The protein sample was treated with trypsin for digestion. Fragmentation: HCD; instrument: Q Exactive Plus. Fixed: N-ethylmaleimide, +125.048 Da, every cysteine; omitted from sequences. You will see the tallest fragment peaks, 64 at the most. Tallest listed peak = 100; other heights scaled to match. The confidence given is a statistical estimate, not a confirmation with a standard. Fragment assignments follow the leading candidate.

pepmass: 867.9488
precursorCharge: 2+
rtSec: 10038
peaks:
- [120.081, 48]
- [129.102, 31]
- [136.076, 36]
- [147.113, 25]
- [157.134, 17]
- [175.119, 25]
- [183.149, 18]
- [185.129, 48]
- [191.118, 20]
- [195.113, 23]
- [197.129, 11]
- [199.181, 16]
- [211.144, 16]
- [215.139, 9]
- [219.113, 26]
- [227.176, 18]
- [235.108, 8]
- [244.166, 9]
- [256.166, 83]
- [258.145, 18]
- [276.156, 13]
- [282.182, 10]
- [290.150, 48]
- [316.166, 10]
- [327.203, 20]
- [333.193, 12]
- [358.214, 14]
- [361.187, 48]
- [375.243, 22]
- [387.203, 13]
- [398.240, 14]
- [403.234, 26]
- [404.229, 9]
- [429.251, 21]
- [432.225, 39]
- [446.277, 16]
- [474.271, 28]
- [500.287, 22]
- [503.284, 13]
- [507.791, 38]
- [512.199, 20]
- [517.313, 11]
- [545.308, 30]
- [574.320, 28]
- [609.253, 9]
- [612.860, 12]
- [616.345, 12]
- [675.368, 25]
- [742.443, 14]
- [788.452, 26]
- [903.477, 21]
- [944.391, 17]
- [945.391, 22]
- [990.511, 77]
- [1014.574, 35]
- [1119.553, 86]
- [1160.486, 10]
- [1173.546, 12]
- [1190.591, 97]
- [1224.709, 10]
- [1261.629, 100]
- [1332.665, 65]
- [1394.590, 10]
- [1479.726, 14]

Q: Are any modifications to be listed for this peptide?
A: No, none to report.

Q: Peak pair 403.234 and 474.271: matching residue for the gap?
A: The match is alanine (A): gap 71.037, residue mass 71.037.

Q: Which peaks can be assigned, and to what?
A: 147.113 [y1]; 276.156 [y2]; 503.284 [y4]; 574.320 [y5]; 675.368 [y6]; 788.452 [y7]; 903.477 [y8]; 990.511 [y9]; 1119.553 [y10]; 1190.591 [y11]; 1261.629 [y12]; 1332.665 [y13]; 1479.726 [y14]; 185.129 [b2]; 256.166 [b3]; 403.234 [b4]; 474.271 [b5]; 545.308 [b6]; 616.345 [b7]; 129.102 [y1-H2O]; 258.145 [y2-H2O]; 157.134 [a2]; 446.277 [a5]; 517.313 [a6]; 191.118 [AF-CO internal]; 197.129 [LT-H2O internal]; 215.139 [LT internal]; 219.113 [AF internal]; 290.150 [AAF internal]; 361.187 [AAFA internal]; 120.081 [imm. F]

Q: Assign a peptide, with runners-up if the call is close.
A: {"LAAFAAAESDLTAQVEK": 0.99}

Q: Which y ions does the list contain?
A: y1, y2, y4, y5, y6, y7, y8, y9, y10, y11, y12, y13 and y14.

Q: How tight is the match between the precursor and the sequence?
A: Calculated m/z 867.9491 implies an error of -0.3 ppm.